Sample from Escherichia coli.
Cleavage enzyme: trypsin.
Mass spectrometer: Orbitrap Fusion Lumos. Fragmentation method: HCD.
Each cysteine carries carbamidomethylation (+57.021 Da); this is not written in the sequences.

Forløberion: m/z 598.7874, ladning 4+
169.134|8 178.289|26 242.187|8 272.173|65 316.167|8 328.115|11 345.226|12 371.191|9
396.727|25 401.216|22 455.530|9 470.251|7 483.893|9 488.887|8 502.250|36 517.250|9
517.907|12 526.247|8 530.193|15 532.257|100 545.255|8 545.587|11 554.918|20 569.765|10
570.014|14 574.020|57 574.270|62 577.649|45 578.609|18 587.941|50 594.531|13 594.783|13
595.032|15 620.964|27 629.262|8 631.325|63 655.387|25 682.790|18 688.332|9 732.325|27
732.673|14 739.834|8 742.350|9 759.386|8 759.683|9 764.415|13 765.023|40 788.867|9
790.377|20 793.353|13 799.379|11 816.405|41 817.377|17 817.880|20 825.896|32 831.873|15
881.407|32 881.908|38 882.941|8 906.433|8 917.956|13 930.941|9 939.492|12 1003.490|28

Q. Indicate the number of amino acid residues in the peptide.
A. 22 residues long.

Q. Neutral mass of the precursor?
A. Neutral mass: 2391.120 Da; formula: (m/z − 1.00728) × 4.

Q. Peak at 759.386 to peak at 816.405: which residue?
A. The distance between the peaks is 57.019, which fits the residue mass of glycine (G), 57.021.

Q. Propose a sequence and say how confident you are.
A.
- VPDDMAIAGFHGHDIGQVMEPR (99%)

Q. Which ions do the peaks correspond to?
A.
- 272.17: y2
- 401.22: y3
- 532.26: y4
- 631.33: y5
- 316.17: y5²⁺
- 759.39: y6
- 816.41: y7
- 688.33: y12²⁺
- 790.38: y14²⁺
- 825.90: y15²⁺
- 917.96: y17²⁺
- 732.67: y20³⁺
- 765.02: y21³⁺
- 574.02: y21⁴⁺
- 629.26: b6
- 742.35: b7
- 732.33: b14²⁺
- 788.87: b15²⁺
- 526.25: b15³⁺
- 817.38: b16²⁺
- 545.26: b16³⁺
- 881.41: b17²⁺
- 587.94: b17³⁺
- 930.94: b18²⁺
- 620.96: b18³⁺
- 371.19: y6-H2O²⁺
- 799.38: y7-NH3
- 169.13: a2
- 594.53: p-NH3⁴⁺
- 328.12: internal-PDD
- 530.19: internal-PDDMA
- 545.59: b16³⁺ 13C
- 574.27: y21⁴⁺ 13C
- 594.78: p-NH3⁴⁺ 13C
- 595.03: p-NH3⁴⁺ 13C2
- 817.88: b16²⁺ 13C
- 881.91: b17²⁺ 13C